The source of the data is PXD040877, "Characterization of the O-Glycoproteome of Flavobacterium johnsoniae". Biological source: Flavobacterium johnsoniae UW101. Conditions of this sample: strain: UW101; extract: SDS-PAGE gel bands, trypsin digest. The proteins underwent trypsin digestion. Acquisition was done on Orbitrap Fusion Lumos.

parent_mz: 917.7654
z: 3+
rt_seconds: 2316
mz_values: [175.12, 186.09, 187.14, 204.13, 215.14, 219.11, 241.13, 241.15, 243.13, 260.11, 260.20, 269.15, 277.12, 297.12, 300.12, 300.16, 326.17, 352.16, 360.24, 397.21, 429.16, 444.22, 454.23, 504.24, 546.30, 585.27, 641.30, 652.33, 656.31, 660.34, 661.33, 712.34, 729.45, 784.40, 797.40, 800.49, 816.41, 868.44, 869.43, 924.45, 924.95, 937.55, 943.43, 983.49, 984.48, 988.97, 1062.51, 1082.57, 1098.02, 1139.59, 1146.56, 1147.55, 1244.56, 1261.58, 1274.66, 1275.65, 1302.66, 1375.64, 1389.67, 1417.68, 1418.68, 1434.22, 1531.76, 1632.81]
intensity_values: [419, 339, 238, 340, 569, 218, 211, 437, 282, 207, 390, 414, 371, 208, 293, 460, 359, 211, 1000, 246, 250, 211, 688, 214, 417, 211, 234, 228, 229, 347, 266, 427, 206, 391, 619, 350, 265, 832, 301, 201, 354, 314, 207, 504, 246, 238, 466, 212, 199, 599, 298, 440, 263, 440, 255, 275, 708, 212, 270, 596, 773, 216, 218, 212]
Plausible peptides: no reliable match
Neutral mass: 2750.274 Da